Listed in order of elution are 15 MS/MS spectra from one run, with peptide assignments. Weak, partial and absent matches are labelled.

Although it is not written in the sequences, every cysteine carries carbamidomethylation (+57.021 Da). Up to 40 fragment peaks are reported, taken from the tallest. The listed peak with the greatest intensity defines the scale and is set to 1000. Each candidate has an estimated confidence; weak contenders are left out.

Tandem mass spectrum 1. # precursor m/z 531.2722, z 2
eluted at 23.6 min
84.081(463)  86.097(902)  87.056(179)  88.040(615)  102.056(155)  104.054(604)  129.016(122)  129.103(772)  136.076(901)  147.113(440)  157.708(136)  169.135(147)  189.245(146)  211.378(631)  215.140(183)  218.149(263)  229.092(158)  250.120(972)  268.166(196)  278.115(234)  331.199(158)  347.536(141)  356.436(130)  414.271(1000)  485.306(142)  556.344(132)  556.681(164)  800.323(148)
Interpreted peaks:
| m/z | ion |
|---|---|
| 147.113 | y1 +K |
| 218.149 | y2 +A |
| 414.271 | y4 +PV |
| 485.306 | y5 +A |
| 556.344 | y6 +A |
| 278.115 | b2 +NY |
| 129.103 | y1-H2O |
| 87.056 | a1 |
| 250.120 | a2 |
| 229.092 | int NN |
| 268.166 | int APV |
| 84.081 | Imm-K-NH3 |
| 136.076 | Imm-Y |
Candidate sequences:
#1 NYNNAAPVAK (0.95)
Modifications: none
Formula: C46H72N14O15
Calculated monoisotopic mass: 1060.5302 Da
Error: -0.3 ppm
Explained intensity: 57%

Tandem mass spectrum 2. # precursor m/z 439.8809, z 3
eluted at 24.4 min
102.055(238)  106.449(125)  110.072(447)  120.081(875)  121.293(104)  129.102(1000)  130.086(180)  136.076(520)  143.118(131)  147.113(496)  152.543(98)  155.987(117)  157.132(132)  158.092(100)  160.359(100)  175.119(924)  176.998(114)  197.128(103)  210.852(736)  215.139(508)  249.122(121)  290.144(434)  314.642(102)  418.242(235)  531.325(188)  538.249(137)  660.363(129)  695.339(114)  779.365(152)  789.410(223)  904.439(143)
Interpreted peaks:
| m/z | ion |
|---|---|
| 175.119 | y1 +R |
| 290.144 | y2 +D |
| 418.242 | y3 +K |
| 531.325 | y4 +I |
| 660.363 | y5 +E |
| 789.410 | y6 +E |
| 904.439 | y7 +D |
| 538.249 | y9^2 +GN |
| 158.092 | y1-NH3 |
| 215.139 | a2 |
| 102.055 | Imm-E |
Candidate sequences:
#1 IEGNDEEIKDR (0.99)
Modifications: none
Formula: C53H88N16O23
Calculated monoisotopic mass: 1316.6208 Da
Error: +0.0 ppm
Explained intensity: 36%

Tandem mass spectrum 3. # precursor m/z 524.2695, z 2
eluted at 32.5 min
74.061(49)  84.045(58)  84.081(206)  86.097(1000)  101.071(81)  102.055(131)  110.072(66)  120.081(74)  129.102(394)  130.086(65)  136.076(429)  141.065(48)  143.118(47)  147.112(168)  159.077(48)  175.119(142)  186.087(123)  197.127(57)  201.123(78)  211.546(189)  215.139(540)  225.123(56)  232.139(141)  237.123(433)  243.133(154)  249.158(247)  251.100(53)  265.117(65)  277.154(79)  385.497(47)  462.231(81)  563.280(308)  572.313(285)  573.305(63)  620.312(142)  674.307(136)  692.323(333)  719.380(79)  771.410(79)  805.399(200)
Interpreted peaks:
| m/z | ion |
|---|---|
| 175.119 | y1 +R |
| 232.139 | y2 +G |
| 462.231 | y4 +TE |
| 563.280 | y5 +T |
| 692.323 | y6 +E |
| 805.399 | y7 +I |
| 243.133 | b2 +EI |
| 674.307 | y6-H2O |
| 225.123 | b2-H2O |
| 102.055 | a1 |
| 215.139 | a2 |
| 74.061 | Imm-T |
| 84.045 | Imm-E-H2O |
| 86.097 | Imm-L/I |
Candidate sequences:
#1 EIIETTEGR (0.95)
Modifications: none
Formula: C43H74N12O18
Calculated monoisotopic mass: 1046.5244 Da
Error: +0.0 ppm
Explained intensity: 48%

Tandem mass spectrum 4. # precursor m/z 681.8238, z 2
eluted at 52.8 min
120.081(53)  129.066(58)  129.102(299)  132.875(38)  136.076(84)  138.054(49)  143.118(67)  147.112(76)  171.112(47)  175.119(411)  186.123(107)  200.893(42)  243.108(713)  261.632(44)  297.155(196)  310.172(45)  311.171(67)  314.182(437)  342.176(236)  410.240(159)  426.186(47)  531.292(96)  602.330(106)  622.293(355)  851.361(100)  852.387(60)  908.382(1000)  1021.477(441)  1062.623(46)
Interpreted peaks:
| m/z | ion |
|---|---|
| 175.119 | y1 +R |
| 622.293 | y5 |
| 851.361 | y8 +GGD |
| 426.186 | y8^2 |
| 908.382 | y9 +G |
| 1021.477 | y10 +I |
| 129.066 | b2 +AG |
| 243.108 | b3 +N |
| 342.176 | b4 +V |
| 314.182 | a4 |
| 143.118 | int IG-CO |
| 171.112 | int IG |
| 120.081 | Imm-F |
Candidate sequences:
#1 AGNVIGGGDFANDR (0.99)
Modifications: none
Formula: C56H87N19O21
Calculated monoisotopic mass: 1361.6324 Da
Error: +0.5 ppm
Explained intensity: 72%

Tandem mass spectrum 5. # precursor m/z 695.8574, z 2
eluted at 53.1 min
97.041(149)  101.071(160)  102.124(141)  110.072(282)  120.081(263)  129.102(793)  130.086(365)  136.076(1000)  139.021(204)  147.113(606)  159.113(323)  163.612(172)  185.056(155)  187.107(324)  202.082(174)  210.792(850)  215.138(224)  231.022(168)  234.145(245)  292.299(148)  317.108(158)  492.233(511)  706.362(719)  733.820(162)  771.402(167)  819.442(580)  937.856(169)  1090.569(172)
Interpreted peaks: none
Candidate sequences: unassigned

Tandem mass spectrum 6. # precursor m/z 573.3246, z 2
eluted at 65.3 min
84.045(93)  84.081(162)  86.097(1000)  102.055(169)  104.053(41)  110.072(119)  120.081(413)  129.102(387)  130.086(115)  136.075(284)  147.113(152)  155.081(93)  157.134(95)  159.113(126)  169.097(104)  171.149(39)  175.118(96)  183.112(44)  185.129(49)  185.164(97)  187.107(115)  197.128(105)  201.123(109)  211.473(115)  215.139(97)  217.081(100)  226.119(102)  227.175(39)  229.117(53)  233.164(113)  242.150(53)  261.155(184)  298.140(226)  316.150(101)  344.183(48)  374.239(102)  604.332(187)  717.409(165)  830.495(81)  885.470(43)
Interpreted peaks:
| m/z | ion |
|---|---|
| 147.113 | y1 +K |
| 261.155 | y2 +N |
| 374.239 | y3 +L |
| 604.332 | y5 +TE |
| 717.409 | y6 +I |
| 830.495 | y7 +I |
| 187.107 | b2 +VS |
| 316.150 | b3 +E |
| 129.102 | y1-H2O |
| 130.086 | y1-NH3 |
| 169.097 | b2-H2O |
| 298.140 | b3-H2O |
| 159.113 | a2 |
| 197.128 | int IT-H2O |
| 215.139 | int IT |
| 217.081 | int SE |
| 227.175 | int II |
| 344.183 | int ITE |
| 84.045 | Imm-E-H2O |
| 84.081 | Imm-K-NH3 |
| 86.097 | Imm-L/I |
| 102.055 | Imm-E |
Candidate sequences:
#1 VSEIITELNK (0.95)
Modifications: none
Formula: C50H88N12O18
Calculated monoisotopic mass: 1144.6340 Da
Error: +0.6 ppm
Explained intensity: 66%

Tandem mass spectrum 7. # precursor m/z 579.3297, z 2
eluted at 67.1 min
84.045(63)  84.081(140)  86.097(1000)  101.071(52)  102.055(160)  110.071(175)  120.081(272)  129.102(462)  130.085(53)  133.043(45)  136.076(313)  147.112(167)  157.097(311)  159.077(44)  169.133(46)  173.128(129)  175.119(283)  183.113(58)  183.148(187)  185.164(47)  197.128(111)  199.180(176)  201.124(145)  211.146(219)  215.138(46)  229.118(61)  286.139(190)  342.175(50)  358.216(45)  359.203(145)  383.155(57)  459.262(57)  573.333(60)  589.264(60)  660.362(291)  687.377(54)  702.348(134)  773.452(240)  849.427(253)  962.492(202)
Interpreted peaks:
| m/z | ion |
|---|---|
| 175.119 | y1 +R |
| 359.203 | y3 +PS |
| 573.333 | y5 +TI |
| 660.362 | y6 +S |
| 773.452 | y7 +L |
| 157.097 | b2 +GV |
| 286.139 | b3 +E |
| 342.175 | y3-NH3 |
| 129.102 | a2 |
| 173.128 | int LS-CO |
| 183.113 | int LS-H2O |
| 197.128 | int TI-H2O |
| 201.124 | int LS |
| 215.138 | int TI |
| 229.118 | int VE |
| 84.045 | Imm-E-H2O |
| 86.097 | Imm-L/I |
| 102.055 | Imm-E |
Candidate sequences:
#1 GVEVLSTIPSR (0.95)
Modifications: none
Formula: C50H88N14O17
Calculated monoisotopic mass: 1156.6452 Da
Error: -0.3 ppm
Explained intensity: 58%

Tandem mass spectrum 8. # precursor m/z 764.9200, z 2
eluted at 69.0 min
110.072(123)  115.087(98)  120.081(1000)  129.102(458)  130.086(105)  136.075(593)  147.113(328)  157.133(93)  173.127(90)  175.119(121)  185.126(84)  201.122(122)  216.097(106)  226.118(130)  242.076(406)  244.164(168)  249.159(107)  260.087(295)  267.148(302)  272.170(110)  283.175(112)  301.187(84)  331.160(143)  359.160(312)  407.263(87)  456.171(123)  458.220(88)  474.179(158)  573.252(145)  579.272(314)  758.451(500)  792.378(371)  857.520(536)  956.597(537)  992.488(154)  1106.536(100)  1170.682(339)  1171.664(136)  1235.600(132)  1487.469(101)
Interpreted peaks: none
Candidate sequences: unassigned

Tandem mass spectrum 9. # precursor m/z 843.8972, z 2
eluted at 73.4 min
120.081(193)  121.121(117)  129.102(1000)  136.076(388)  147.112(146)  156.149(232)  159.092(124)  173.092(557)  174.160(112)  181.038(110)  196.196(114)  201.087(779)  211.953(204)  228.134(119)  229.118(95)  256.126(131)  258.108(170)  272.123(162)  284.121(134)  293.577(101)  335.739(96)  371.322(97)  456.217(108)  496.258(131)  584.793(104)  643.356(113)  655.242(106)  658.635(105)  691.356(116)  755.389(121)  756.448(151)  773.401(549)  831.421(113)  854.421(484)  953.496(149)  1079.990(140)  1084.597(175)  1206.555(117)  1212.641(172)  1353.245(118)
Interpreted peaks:
| m/z | ion |
|---|---|
| 147.112 | y1 +K |
| 691.356 | y7 |
| 854.421 | y8 +Y |
| 953.496 | y9 +V |
| 201.087 | b2 +AE |
| 272.123 | b3 +A |
| 129.102 | y1-H2O |
| 173.092 | a2 |
| 258.108 | int AEG |
| 120.081 | Imm-F |
| 136.076 | Imm-Y |
Candidate sequences:
#1 AEAEGFEVYTAAEATK (0.90)
Modifications: none
Formula: C74H111N17O28
Calculated monoisotopic mass: 1685.7784 Da
Error: +0.8 ppm
Explained intensity: 50%

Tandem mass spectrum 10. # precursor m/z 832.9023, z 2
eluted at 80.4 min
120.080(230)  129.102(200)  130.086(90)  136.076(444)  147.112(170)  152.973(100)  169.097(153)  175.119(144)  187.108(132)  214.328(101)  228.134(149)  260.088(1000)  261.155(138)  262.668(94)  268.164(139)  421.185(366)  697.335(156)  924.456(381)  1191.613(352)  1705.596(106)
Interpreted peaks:
| m/z | ion |
|---|---|
| 147.112 | y1 +K |
| 261.155 | y2 +N |
| 421.185 | y3 +C |
| 697.335 | y5 +YI |
| 924.456 | y7 +VQ |
| 1191.613 | y10 +PAV |
| 260.088 | b3 +SGD |
| 129.102 | y1-H2O |
| 130.086 | y1-NH3 |
| 169.097 | int PA |
| 228.134 | int VQ |
| 268.164 | int PAV |
| 136.076 | Imm-Y |
Candidate sequences:
#1 SGDVDPAVVQYICNK (0.99)
Modifications: only the fixed ones
Formula: C71H113N19O25S
Calculated monoisotopic mass: 1663.7876 Da
Error: +1.5 ppm
Explained intensity: 80%

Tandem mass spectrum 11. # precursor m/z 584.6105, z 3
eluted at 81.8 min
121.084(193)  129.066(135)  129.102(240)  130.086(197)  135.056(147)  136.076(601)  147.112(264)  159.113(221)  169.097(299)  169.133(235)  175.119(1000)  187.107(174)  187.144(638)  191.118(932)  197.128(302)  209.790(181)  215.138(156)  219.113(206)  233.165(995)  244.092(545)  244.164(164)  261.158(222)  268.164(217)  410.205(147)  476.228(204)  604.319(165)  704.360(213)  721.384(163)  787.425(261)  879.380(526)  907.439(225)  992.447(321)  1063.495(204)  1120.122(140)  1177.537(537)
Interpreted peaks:
| m/z | ion |
|---|---|
| 175.119 | y1 +R |
| 476.228 | y3 +WD |
| 604.319 | y4 +K |
| 879.380 | y6 +CD |
| 992.447 | y7 +L |
| 1063.495 | y8 +A |
| 1177.537 | y9 +N |
| 219.113 | b2 +FA |
| 191.118 | a2 |
Candidate sequences:
#1 FADQINALCDKWDR (0.99)
Modifications: only the fixed ones
Formula: C76H114N22O24S
Calculated monoisotopic mass: 1750.8097 Da
Error: -0.0 ppm
Explained intensity: 36%

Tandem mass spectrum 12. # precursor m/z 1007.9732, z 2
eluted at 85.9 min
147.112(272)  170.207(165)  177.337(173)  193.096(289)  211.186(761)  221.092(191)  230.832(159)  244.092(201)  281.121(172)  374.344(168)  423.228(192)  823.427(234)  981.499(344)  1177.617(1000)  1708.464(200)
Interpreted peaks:
| m/z | ion |
|---|---|
| 147.112 | y1 +K |
| 423.228 | y3 +FE |
| 823.427 | y7 |
| 981.499 | y9 +GT |
| 1177.617 | y11 +PV |
| 221.092 | b2 +GY |
| 193.096 | a2 |
| 244.092 | int DQ |
Candidate sequences:
#1 GYEDQSSAPVGTGPFVFEK (0.90)
Modifications: none
Formula: C91H131N21O31
Calculated monoisotopic mass: 2013.9320 Da
Error: -0.1 ppm
Explained intensity: 60%

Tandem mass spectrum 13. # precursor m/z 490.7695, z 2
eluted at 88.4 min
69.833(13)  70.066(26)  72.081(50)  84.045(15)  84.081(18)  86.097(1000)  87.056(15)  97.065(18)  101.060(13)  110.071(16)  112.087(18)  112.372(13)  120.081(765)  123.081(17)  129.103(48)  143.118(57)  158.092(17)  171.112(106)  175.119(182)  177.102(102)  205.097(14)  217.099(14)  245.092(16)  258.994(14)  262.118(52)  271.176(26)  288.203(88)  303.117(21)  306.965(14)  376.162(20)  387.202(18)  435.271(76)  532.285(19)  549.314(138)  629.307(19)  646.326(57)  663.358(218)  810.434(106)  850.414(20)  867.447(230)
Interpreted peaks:
| m/z | ion |
|---|---|
| 175.119 | y1 +R |
| 288.203 | y2 +L |
| 435.271 | y3 +F |
| 549.314 | y4 +N |
| 663.358 | y5 +N |
| 810.434 | y6 +F |
| 867.447 | y7 +G |
| 171.112 | b2 +LG |
| 158.092 | y1-NH3 |
| 271.176 | y2-NH3 |
| 532.285 | y4-NH3 |
| 646.326 | y5-NH3 |
| 850.414 | y7-NH3 |
| 143.118 | a2 |
| 177.102 | int GF-CO |
| 205.097 | int GF |
| 262.118 | int FN |
| 376.162 | int FNN |
| 86.097 | Imm-L/I |
| 87.056 | Imm-N |
| 112.087 | Imm-R-NH3 |
| 120.081 | Imm-F |
Candidate sequences:
#1 LGFNNFLR (0.99)
Modifications: none
Formula: C46H69N13O11
Calculated monoisotopic mass: 979.5240 Da
Error: +0.5 ppm
Explained intensity: 90%

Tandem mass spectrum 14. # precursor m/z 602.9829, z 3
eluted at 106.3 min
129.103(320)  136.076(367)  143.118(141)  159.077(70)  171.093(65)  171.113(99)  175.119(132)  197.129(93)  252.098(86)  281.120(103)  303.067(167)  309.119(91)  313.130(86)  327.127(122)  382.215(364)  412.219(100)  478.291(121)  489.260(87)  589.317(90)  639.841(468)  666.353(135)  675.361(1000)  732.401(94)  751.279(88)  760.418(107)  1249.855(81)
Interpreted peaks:
| m/z | ion |
|---|---|
| 175.119 | y1 +R |
| 478.291 | y3 +RF |
| 382.215 | y6^2 +LGD |
| 489.260 | y8^2 +VD |
| 589.317 | y10^2 +SL |
| 639.841 | y11^2 +T |
| 675.361 | y12^2 +A |
| 760.418 | y14^2 +GI |
| 666.353 | y12-H2O^2 |
| 327.127 | b4-H2O |
| 159.077 | a2 |
| 143.118 | int GI-CO |
| 171.113 | int GI |
Candidate sequences:
#1 EGTGIATSLVDLGDRFR (0.99)
Modifications: none
Formula: C77H127N23O27
Calculated monoisotopic mass: 1805.9272 Da
Error: -0.2 ppm
Explained intensity: 63%

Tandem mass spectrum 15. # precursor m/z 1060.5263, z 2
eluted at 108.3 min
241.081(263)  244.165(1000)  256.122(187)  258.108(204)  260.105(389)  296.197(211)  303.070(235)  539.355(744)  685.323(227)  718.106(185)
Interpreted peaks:
| m/z | ion |
|---|---|
| 244.165 | y2 +PK |
| 539.355 | y5 +PVV |
| 260.105 | b2 +MQ |
| 258.108 | int QE |
| 296.197 | int PVV |
Candidate sequences:
#1 MQEEGIYVTGFYYPVVPK (0.60)

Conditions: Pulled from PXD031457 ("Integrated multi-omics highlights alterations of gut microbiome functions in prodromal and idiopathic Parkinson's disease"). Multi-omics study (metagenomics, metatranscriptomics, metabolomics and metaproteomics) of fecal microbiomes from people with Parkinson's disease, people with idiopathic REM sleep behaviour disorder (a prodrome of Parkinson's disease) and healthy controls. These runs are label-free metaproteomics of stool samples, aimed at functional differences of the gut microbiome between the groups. Recorded for this sample: organism: human gut metagenome; material: feces. Protease: trypsin. What were the spectra measured on? Q Exactive HF.